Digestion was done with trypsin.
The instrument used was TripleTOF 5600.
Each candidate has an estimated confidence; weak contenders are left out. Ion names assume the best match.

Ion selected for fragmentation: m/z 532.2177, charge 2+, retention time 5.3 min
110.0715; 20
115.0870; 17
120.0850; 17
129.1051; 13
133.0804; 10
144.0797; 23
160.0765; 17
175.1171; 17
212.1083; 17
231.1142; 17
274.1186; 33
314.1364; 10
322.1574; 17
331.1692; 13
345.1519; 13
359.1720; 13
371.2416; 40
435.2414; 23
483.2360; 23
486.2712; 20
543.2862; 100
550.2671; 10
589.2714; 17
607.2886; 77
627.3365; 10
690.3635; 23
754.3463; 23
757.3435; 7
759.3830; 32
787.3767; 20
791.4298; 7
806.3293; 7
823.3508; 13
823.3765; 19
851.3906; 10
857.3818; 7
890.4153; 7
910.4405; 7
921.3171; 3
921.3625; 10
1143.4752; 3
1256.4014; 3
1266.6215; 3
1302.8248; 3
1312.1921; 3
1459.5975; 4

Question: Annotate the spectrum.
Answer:
m/z 175.1171: y1
m/z 322.1574: y2
m/z 435.2414: y3
m/z 550.2671: y4
m/z 607.2886: y5
m/z 754.3463: y6
m/z 921.3625: y7
m/z 371.2416: y3-CH4SO
m/z 486.2712: y4-CH4SO
m/z 543.2862: y5-CH4SO
m/z 589.2714: y5-H2O
m/z 690.3635: y6-CH4SO
m/z 823.3765: y7-H3PO4
m/z 359.1720: b4-H3PO4
m/z 115.0870: a2
m/z 483.2360: precursor-H3PO4++

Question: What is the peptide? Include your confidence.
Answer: AAS(ph)FGDLM(ox)R
How sure: 99%
Lower-ranked matches: n/a

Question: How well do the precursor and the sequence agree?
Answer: Theory gives m/z 532.2176; the error is then +0.3 ppm.